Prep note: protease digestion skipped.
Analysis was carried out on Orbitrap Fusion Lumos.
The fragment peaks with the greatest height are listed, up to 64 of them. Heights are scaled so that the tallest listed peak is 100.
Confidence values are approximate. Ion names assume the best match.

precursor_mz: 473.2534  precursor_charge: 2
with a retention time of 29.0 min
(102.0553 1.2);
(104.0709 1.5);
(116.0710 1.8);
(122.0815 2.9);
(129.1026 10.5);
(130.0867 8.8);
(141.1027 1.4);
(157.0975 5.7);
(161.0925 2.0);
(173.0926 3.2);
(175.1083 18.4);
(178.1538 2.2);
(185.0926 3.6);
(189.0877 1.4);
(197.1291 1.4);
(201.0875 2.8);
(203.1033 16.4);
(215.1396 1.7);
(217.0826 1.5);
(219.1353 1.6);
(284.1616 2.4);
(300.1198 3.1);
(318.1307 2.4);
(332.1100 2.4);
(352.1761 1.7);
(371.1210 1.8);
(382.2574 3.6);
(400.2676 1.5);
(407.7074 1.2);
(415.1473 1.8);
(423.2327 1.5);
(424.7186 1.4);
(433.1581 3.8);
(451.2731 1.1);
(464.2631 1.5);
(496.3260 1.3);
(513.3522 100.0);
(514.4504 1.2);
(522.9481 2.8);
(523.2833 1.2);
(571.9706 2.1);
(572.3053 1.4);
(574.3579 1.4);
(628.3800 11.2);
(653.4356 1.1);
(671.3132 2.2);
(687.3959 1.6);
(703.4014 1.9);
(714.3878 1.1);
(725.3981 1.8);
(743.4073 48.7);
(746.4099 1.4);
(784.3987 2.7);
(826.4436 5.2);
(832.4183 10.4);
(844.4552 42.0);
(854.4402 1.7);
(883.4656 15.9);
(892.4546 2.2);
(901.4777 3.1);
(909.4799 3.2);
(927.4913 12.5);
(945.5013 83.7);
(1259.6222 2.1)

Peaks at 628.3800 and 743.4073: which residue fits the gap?
Gap: 115.0273 | Match: aspartate (D) | Residue mass: 115.0269

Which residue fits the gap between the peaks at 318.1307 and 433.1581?
The step is 115.0274; aspartate (D) has residue mass 115.0269 and matches it.

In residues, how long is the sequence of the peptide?
Residue count: 8.

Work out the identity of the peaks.
m/z 513.3522: y4+
m/z 628.3800: y5+ +D
m/z 743.4073: y6+ +D
m/z 844.4552: y7+ +T
m/z 203.1033: b2+ +TT
m/z 318.1307: b3+ +D
m/z 433.1581: b4+ +D
m/z 407.7074: b7++ +PRK
m/z 496.3260: y4-NH3+
m/z 725.3981: y6-H2O+
m/z 826.4436: y7-H2O+
m/z 185.0926: b2-H2O+
m/z 300.1198: b3-H2O+
m/z 415.1473: b4-H2O+
m/z 175.1083: a2+
m/z 945.5013: precursor+
m/z 189.0877: int TD-CO
m/z 217.0826: int TD
m/z 332.1100: int TDD
m/z 382.2574: int PRK

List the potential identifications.
TTDDPRKL (very high)

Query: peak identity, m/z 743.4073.
What appears at m/z 743.4073 is y6+, namely the last 6 residues (DDPRKL), charge 1+.